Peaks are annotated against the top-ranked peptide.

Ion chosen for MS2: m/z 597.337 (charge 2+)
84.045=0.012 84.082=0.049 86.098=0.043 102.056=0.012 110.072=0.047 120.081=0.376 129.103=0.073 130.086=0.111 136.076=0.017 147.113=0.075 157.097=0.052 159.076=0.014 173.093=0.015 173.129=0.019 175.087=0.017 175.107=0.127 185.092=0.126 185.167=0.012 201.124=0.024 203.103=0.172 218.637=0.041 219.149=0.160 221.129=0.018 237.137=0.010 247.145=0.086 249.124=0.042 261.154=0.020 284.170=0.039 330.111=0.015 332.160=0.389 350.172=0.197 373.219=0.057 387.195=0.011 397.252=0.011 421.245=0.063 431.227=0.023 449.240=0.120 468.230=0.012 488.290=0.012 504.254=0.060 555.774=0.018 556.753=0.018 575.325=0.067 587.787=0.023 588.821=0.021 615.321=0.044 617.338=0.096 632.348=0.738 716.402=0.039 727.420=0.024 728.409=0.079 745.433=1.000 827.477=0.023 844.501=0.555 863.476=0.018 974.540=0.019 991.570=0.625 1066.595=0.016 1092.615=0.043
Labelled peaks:
ion	m/z
y(1) +K	147.113
y(2) +N	261.154
y(4) +RA	488.290
y(5) +S	575.325
y(6) +G	632.348
y(7) +L	745.433
y(7)++	373.219
y(8) +V	844.501
y(9) +F	991.570
y(10) +T	1092.615
b(2) +TT	203.103
b(3) +F	350.172
b(4) +V	449.240
y(1)-H2O	129.103
y(1)-NH3	130.086
y(6)-NH3	615.321
y(7)-H2O	727.420
y(7)-NH3	728.409
y(8)-NH3	827.477
y(9)-NH3	974.540
b(2)-H2O	185.092
b(3)-H2O	332.160
b(4)-H2O	431.227
a(2)	175.107
a(4)	421.245
prec-NH3++	588.821
int FV-CO	219.149
int TF-CO	221.129
int FV	247.145
int TF	249.124
imm(K-NH3)	84.082
imm(L/I)	86.098
imm(F)	120.081
ID: TTFVLGSRANK [0.99]
Modified residues: none
Chemical formula: C52H88N16O16
Monoisotopic mass: 1192.6564 Da
Measured neutral mass: 1192.659 Da

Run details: organism=Homo sapiens. Recorded for this sample: extract: MHC class I immunoprecipitated peptides. Peptides analyzed as is, no protease digest. Mass spectrometer: orbitrap.